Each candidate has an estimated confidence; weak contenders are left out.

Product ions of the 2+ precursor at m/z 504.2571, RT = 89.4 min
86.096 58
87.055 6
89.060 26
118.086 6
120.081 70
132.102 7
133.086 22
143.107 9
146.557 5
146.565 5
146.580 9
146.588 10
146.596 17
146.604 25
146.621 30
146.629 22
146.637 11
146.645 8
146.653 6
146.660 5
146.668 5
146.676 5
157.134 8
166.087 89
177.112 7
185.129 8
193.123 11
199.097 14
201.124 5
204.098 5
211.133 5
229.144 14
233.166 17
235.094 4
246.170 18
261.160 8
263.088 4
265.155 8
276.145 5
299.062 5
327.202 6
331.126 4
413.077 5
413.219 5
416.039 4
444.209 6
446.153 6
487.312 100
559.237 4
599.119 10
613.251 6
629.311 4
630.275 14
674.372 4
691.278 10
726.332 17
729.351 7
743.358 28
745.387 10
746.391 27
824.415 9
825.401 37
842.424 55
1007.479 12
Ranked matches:
1. IATDDNLVF: medium, 75%
Identified fragments:
86.10  imm(L/I)
87.06  imm(N)
120.08  imm(F)
157.13  a2
166.09  y1
185.13  b2
265.16  y2
327.20  NLV internal
446.15  TDDN internal
613.25  b6-NH3
630.28  b6
726.33  b7-NH3
743.36  b7
824.42  b8-H2O
825.40  b8-NH3
842.42  b8

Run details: This sample is of Homo sapiens origin. Conditions of this sample: run type: fraction series; strain: SK-N-MC expressing HLA-A*02:01; material: cells; health: Ewing sarcoma; treatment: untreated; extract: HLA class I peptides (bb7.2 immunoprecipitation); fraction: 6. Proteolytic digestion was not part of the sample preparation. Which instrument? Orbitrap Fusion.